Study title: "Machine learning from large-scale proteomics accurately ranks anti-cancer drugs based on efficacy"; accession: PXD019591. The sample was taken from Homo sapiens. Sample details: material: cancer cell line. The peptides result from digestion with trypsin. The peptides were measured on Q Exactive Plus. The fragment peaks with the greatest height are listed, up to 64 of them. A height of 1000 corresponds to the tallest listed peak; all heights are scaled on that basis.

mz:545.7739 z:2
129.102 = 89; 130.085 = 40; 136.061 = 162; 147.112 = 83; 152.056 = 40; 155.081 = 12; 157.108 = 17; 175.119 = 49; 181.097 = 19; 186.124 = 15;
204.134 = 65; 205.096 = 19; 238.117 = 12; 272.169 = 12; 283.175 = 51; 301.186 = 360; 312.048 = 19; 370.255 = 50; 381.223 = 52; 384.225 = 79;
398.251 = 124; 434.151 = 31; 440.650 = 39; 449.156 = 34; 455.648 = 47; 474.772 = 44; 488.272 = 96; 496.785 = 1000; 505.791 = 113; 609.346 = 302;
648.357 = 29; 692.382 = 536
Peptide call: RGLAPNT[Phospho]PGK (0.99)
Elemental formula: C43H76N15O16P
Calculated mass: 1089.5332 Da
Mass error: +0.0 ppm
Backbone bonds with an ion: 5 of 9
Source protein: Protein regulator of cytokinesis 1 (PRC1, O43663)
Residues: 475-484
Residues the ladder does not order: R1-A4, P5-N6
Fragment assignments: 496.785 [p-H3PO4++], 692.382 [b7-H3PO4], 301.186 [y3], 609.346 [b6], 398.251 [b4], 129.102 [y1-H2O], 147.112 [y1], 384.225 [y4-H3PO4], 204.134 [y2], 381.223 [b4-NH3], 283.175 [y3-H2O], 370.255 [a4], 130.085 [y1-NH3], 186.124 [y2-H2O], 155.081 [internal PG]